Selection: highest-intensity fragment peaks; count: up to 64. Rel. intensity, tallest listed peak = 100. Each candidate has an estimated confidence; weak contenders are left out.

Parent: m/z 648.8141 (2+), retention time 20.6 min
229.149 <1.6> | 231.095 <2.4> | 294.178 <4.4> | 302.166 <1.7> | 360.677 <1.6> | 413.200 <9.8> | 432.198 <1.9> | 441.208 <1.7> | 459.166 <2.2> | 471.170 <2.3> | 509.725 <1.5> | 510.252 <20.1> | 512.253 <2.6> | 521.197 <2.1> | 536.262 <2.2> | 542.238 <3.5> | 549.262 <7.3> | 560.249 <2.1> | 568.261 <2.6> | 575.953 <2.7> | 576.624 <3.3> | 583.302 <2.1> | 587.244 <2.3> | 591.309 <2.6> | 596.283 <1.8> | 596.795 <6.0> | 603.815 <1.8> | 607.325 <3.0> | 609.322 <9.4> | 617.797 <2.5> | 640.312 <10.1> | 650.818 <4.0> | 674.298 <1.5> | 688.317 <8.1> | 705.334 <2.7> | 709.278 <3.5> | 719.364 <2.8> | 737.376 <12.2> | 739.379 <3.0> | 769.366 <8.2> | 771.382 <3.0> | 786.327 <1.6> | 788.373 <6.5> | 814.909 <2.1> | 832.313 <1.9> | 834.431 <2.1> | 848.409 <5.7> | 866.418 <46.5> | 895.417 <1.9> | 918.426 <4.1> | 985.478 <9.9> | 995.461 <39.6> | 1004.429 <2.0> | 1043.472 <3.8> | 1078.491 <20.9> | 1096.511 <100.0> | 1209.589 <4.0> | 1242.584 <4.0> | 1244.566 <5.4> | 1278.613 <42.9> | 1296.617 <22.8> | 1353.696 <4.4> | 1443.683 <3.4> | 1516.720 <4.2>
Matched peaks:
y9	1096.51
y7	866.42
y8	995.46
prec	1296.62
y9-18	1078.49
y4	510.25
y6	737.38
b4-18	413.20
y5	609.32
b7-18	769.37
b6	688.32
y10-17(2+)	596.80
y7-18	848.41
y2	294.18
y10	1209.59
b5-18	542.24
y6-18	719.36
y5-18	591.31
int(TE)	231.10
b5	560.25
b3	302.17
y6-17(2+)	360.68
Candidates:
- SLTEEQVSEFK [99%]
Calculated monoisotopic mass: 1295.6245 Da | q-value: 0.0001 | Neutral mass: 1295.614 Da | Specificity: one end was not made by the enzyme | Residues whose order the peaks leave open: S8-E9, F10-K11

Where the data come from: Derived from Periconia digitata. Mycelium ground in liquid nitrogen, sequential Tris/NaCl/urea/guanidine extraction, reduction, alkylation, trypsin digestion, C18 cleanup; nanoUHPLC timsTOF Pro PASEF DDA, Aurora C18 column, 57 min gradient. Sample details: strain: Y3 (CNCM I-4278); material: mycelium. Proteins were subjected to digestion with trypsin. Analysis was carried out on timsTOF Pro.